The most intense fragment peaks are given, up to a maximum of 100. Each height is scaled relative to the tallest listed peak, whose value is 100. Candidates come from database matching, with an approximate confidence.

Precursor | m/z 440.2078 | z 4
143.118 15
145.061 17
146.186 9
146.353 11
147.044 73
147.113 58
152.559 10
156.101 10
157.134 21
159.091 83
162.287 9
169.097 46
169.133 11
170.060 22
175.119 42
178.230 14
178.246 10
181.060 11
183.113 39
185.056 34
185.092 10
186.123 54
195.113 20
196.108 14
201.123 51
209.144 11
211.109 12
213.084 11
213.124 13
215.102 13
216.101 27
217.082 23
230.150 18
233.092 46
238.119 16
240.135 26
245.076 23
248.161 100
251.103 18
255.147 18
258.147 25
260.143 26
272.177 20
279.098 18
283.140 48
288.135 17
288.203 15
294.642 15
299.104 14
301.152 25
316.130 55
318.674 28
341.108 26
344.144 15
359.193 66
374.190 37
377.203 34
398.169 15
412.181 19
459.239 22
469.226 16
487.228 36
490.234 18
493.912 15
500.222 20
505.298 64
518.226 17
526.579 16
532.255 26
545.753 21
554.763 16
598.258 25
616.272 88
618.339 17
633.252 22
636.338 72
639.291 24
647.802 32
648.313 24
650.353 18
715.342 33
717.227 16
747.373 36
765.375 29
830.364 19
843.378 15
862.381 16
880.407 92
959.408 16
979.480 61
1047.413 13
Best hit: YDGKWEVDEMKETK
Reliability: 99%
Modified residues: none
Chemical formula: C77H116N18O27S
Precursor error: +2.4 ppm
Bond coverage: 12 of 13
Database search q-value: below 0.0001
Species: Mus musculus
Neutral mass: 1756.802 Da
Order not fixed by the main ion series: G3-K4
Fragment ions:
147.113: y1
248.161: y2
377.203: y3
505.298: y4
636.338: y5
318.674: y5^2
765.375: y6
880.407: y7
979.480: y8
554.763: y9^2
647.802: y10^2
493.912: y12^3
532.255: y13^3
279.098: b2
230.150: y2-H2O
359.193: y3-H2O
747.373: y6-H2O
374.190: y6-H2O^2
545.753: y9-H2O^2
639.291: y10-NH3^2
251.103: a2
301.152: internal DGK
344.144: internal EVD
487.228: internal DGKW
490.234: internal MKET
518.226: internal EMKE
159.091: W immonium

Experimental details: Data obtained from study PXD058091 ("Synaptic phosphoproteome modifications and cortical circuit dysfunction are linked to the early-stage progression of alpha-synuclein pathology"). Organism of origin: Mus musculus. Experimental condition: strain: C57; material: sensorimotor cortex homogenate; treatment: alpha-synuclein preformed fibrils; time: 3 months post-injection; extract: phosphopeptide enrichment (PolyMAC). The digestion used trypsin. Measured on Orbitrap Fusion Lumos (HCD).